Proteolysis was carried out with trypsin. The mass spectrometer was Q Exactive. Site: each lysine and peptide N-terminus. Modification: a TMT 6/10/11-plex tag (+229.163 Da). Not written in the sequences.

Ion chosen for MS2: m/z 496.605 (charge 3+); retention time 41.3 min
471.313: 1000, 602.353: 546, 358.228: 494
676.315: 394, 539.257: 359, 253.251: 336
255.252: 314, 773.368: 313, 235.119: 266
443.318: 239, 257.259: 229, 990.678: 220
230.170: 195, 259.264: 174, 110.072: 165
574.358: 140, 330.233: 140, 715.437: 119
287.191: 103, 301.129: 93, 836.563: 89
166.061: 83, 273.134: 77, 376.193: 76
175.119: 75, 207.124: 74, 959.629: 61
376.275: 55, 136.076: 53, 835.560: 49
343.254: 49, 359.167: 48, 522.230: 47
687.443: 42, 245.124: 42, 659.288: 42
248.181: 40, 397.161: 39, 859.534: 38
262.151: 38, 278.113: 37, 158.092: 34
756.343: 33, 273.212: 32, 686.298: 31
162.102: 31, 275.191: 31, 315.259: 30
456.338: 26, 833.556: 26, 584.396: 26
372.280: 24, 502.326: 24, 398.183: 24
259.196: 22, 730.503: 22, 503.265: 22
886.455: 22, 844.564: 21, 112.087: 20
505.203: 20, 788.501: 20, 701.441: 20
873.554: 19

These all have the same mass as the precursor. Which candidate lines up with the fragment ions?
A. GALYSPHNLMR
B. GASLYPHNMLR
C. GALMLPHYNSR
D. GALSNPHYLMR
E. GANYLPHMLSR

C fits best.

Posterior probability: 99%
Marked peaks: 110.072 immonium H; 112.087 immonium R-NH3; 136.076 immonium Y; 158.092 y1-NH3+; 175.119 y1+; 207.124 int PH-CO; 230.170 tag ion; 235.119 int PH; 245.124 y2-NH3+; 259.196 a1+; 262.151 y2+; 273.134 int HY-CO; 278.113 int YN; 287.191 b1+; 301.129 int HY; 330.233 a2+; 358.228 b2+; 359.167 y3-NH3+; 376.193 y3+; 398.183 int PHY; 443.318 a3+; 471.313 b3+; 522.230 y4-NH3+; 539.257 y4+; 574.358 a4+; 602.353 b4+; 659.288 y5-NH3+; 676.315 y5+; 687.443 a5+; 715.437 b5+; 756.343 y6-NH3+; 773.368 y6+; 886.455 y7+